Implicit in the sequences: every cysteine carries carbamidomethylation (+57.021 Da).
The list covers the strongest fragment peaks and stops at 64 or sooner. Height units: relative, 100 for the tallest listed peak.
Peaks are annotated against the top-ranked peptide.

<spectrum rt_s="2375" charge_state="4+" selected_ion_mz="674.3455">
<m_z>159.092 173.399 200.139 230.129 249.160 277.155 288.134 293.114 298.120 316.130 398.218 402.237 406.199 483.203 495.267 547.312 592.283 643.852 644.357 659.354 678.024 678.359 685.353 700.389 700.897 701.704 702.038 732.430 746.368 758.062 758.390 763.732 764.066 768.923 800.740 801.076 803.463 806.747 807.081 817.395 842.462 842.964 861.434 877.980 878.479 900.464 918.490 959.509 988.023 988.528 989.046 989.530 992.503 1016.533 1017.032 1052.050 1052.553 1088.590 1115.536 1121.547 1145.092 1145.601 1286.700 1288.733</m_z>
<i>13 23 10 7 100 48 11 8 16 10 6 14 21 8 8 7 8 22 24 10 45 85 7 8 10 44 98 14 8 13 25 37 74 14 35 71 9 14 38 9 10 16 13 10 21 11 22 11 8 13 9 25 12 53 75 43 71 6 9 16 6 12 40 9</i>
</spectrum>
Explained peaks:
- 547.312: y(5)
- 732.430: y(7) +GK
- 803.463: y(8) +A
- 402.237: y(8)^2
- 918.490: y(9) +D
- 989.530: y(10) +A
- 495.267: y(10)^2
- 1088.590: y(11) +V
- 1286.700: y(13) +PT
- 643.852: y(13)^2
- 700.389: y(14)^2 +L
- 768.923: y(15)^2 +H
- 842.462: y(16)^2 +F
- 877.980: y(17)^2 +A
- 959.509: y(18)^2 +Y
- 988.023: y(19)^2 +G
- 1016.533: y(20)^2 +G
- 678.024: y(20)^3
- 1052.050: y(21)^2 +A
- 701.704: y(21)^3
- 1145.092: y(22)^2 +W
- 763.732: y(22)^3
- 806.747: y(23)^3 +E
- 277.155: b(2) +LY
- 406.199: b(3) +E
- 592.283: b(4) +W
- 249.160: a(2)
- 288.134: internal EW-28
- 293.114: internal YE
- 298.120: internal EW-18
- 316.130: internal EW
- 398.218: internal FHL
- 159.092: W immonium
- 644.357: y(13)^2 iso1
- 678.359: y(20)^3 iso1
- 700.897: y(14)^2 iso1
- 702.038: y(21)^3 iso1
- 764.066: y(22)^3 iso1
- 807.081: y(23)^3 iso1
- 842.964: y(16)^2 iso1
- 988.528: y(19)^2 iso1
- 1017.032: y(20)^2 iso1
- 1052.553: y(21)^2 iso1
- 1145.601: y(22)^2 iso1
Proposed peptides: {"LYEWAGGYAFHLPTVADAGKIEASK": "high"}
Modified residues: none | Molecular formula: C126H184N30O36 | Calculated mass: 2693.3490 Da | Error: +1.5 ppm | Protein match: Uncharacterized protein (FEAC_09450, A0A0D8FVC6) | Residues: 650-674 | Protein's organism: Ferrimicrobium acidiphilum | Precursor neutral mass: 2693.353 Da | Peptide ends: one end was not made by the enzyme | Residues the ladder does not order: L1-Y2, P13-T14, G19-K20, I21-K25

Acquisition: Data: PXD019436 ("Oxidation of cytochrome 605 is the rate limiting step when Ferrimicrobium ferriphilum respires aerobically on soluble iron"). Sample organism: Ferrimicrobium acidiphilum DSM 19497. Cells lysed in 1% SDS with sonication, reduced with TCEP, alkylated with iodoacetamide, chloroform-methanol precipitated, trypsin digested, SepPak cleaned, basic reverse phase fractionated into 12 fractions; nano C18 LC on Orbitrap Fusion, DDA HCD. Experimental condition: run type: fraction series; strain: DSM 19497; material: cells; fraction: basic reverse phase fraction 04. Proteins were subjected to digestion with trypsin. Fragmentation by HCD; spectra measured on Orbitrap Fusion.